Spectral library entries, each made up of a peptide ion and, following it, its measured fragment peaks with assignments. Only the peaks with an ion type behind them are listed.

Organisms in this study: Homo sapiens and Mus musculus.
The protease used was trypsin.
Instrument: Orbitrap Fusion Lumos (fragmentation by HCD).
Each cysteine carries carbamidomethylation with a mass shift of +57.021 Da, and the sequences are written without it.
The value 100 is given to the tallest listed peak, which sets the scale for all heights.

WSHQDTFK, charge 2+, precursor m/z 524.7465
<peaks>
147.113=36 y1
159.092=54 Imm-W
225.098=5 int. SH
246.124=6 a2
274.119=8 b2
294.182=15 y2
381.152=8 int. HQD
388.191=84 y6++
393.167=6 b3-H2O
395.229=23 y3
411.178=6 b3
431.706=39 y7++
468.184=5 int. SHQD
510.257=9 y4
515.740=7 prec-H2O++
516.233=100 prec-NH3++
620.302=6 y5-H2O
621.288=8 y5-NH3
637.236=15 b5-NH3
638.314=31 y5
654.264=10 b5
738.284=10 b6-NH3
755.312=7 b6
775.372=57 y6
844.392=6 y7-H2O
845.383=7 y7-NH3
862.404=59 y7
885.351=5 b7-NH3
902.376=7 b7
</peaks>
Reliability: 99%

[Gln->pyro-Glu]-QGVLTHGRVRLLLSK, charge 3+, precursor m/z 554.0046
<peaks>
147.113=31 y1
216.134=11 y2-H2O
234.145=22 y2
240.134=5 a3
464.965=9 y12+++
482.262=5 b5
521.348=13 y9++
548.003=48 prec-H2O+++
548.334=88 prec-NH3+++
580.872=6 y10-H2O++
581.367=8 y10-NH3++
589.878=30 y10++
631.396=9 y11-H2O++
631.891=10 y11-NH3++
640.402=57 y11++
648.881=7 b12-NH3++
657.394=28 b12++
687.938=6 y12-H2O++
696.944=26 y12++
705.423=5 b13-NH3++
713.936=79 b13++
748.447=30 b14-H2O++
757.451=100 b14++
832.447=5 b8
</peaks>
Reliability: 99%

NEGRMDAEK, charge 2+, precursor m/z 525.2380
<peaks>
147.112=44 y1
216.098=20 a2
226.082=6 b2-H2O
244.092=12 b2
258.145=16 y2-H2O
276.155=14 y2
347.192=39 y3
403.693=16 y7++
468.216=13 y8++
516.229=12 prec-H2O++
516.723=27 prec-NH3++
686.259=6 b6-NH3
703.281=84 b6
774.318=33 b7
806.381=28 y7
875.362=30 a8
886.331=11 b8-NH3
903.359=100 b8
</peaks>
Reliability: 95%

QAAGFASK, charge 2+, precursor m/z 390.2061
<peaks>
147.113=91 y1
172.108=19 a2
182.092=22 b2-H2O
183.077=18 b2-NH3
216.134=15 y2-H2O
234.145=65 y2
254.114=15 b3-NH3
276.134=18 int. AGF
305.182=54 y3
310.151=11 b4-H2O
311.135=15 b4-NH3
381.201=52 prec-H2O++
452.251=24 y4
457.220=40 b5-H2O
509.272=100 y5
528.258=25 b6-H2O
580.310=73 y6
615.289=17 b7-H2O
633.299=27 b7
651.346=17 y7
</peaks>
Reliability: 99%

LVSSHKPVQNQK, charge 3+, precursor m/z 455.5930
<peaks>
147.113=10 y1
185.165=100 a2
213.160=31 b2
225.098=9 int. SH
226.155=13 int. KP
258.145=3 y2-NH3
266.161=21 int. HK
275.172=3 y2
294.120=11 int. SSH-H2O
312.130=21 int. SSH
325.187=3 int. PVQ
357.200=4 y6++
389.214=11 y3
411.198=7 int. VSSH
440.225=25 int. SSHK
489.777=10 y8++
499.262=5 y4-H2O
500.246=4 y4-NH3
517.273=11 y4
533.293=5 y9++
567.288=4 int. PVQNQ
567.803=5 y10-H2O++
568.298=7 y10-NH3++
576.809=68 y10++
616.341=5 y5
626.343=17 y11++
626.844=20 y11++ isotope
696.367=9 y6-NH3
713.393=84 y6
841.487=18 y7
</peaks>
Reliability: 99%

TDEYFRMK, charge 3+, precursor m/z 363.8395
<peaks>
147.113=12 y1
189.087=12 a2
199.072=17 b2-H2O
217.082=64 b2
245.077=26 int. DE
278.154=9 y2
283.145=6 int. YF-CO
291.165=11 y4++
304.177=9 int. FR
311.139=3 int. YF
372.697=25 y5++
408.141=2 int. DEY
416.244=4 y3-H2O
417.228=10 y3-NH3
428.213=35 y6-H2O++
434.255=29 y3
435.218=2 int. FRM
437.218=5 y6++
467.241=12 int. YFR
485.727=3 y7-H2O++
494.732=10 y7++
563.313=9 y4-H2O
564.297=17 y4-NH3
581.323=100 y4
596.283=5 int. EYFR
598.281=4 int. YFRM
727.358=10 y5-NH3
744.386=94 y5
855.418=4 y6-H2O
873.428=4 y6
</peaks>
Reliability: 99%